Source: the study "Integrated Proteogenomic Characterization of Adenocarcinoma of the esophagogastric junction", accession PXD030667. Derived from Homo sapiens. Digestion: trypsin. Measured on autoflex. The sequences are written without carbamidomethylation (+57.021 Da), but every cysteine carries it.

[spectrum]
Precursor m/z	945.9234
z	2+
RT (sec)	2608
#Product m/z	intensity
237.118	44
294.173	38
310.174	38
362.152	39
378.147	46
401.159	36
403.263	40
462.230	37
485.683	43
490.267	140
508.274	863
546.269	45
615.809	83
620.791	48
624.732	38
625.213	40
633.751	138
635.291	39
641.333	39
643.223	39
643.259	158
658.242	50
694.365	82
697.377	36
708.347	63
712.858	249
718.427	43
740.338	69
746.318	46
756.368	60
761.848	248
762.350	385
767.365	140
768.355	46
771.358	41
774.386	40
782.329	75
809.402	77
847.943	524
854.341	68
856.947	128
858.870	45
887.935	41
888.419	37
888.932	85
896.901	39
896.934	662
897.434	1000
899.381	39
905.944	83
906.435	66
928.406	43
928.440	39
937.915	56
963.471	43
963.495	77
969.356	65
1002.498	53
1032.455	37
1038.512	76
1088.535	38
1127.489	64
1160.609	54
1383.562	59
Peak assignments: 310.174 = y2 +YK; 508.274 = y4 +PT; 694.365 = y6 +SV; 809.402 = y7 +D; 969.356 = b7; 1383.562 = b11; 490.267 = y4-18; 858.870 = y14-18^2+; 633.751 = b10-18^2+; 782.329 = b13-18^2+; 896.934 = p-98^2+; 897.434 = p-98^2+ isotope
Best match: RHS(+79.97)S(+79.97)LIDIDSVPTYK (prob. 99%)
Chemical formula: C76H125N21O31P2
Calculated mass: 1889.8326 Da
Bond coverage: 5 of 14
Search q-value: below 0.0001
Species: Homo sapiens
Precursor neutral mass: 1889.832 Da
Order not fixed by the main ion series: R1-D7, S10-V11, P12-T13, Y14-K15